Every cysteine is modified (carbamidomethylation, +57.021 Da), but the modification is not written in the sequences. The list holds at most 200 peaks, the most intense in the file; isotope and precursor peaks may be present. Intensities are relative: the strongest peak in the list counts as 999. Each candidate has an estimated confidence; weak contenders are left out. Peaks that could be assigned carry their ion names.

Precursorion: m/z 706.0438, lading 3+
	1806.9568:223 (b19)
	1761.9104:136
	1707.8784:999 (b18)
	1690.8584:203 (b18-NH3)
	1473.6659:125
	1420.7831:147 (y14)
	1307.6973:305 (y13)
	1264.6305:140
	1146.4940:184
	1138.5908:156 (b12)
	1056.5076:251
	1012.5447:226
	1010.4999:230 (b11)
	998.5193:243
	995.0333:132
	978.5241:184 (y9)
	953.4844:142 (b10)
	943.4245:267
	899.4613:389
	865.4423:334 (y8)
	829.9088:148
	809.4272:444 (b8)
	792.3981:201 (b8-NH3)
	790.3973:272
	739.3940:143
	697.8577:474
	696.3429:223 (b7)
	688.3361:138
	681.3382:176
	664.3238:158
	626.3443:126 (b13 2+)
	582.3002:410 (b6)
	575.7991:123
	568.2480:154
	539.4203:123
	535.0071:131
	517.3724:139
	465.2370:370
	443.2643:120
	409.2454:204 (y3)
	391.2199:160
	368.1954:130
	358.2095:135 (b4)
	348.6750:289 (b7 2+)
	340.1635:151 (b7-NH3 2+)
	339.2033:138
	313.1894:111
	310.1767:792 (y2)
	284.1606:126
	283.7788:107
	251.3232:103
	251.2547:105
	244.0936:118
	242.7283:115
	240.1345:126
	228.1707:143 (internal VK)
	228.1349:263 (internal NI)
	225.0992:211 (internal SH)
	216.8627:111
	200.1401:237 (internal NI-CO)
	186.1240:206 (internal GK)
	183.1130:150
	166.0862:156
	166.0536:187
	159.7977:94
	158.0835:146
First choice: KSAASHNIGSGKLGGNLDVKY (0.99)
Modifications: none
Calculated monoisotopic mass: 2115.1073 Da
Precursor error: +1.1 ppm
Intensity explained: 50%
Bonds covered: 10 of 20
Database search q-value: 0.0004
Protein's organism: Caenorhabditis elegans

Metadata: The material is from Caenorhabditis elegans. Sample conditions: strain: syp-4::ha(ie29); gfp::cosa-1(meIs8); genotype: HA-tagged SYP-4, GFP-tagged COSA-1; material: meiotic nuclei from germline; time: young adult (48 hours after L1); medium: peptone-enriched nematode growth medium with E. coli OP50; treatment: bait: anti-HA antibody (SYP-4::HA); extract: anti-HA immunoprecipitation, in-gel digestion. The protease here was chymotrypsin.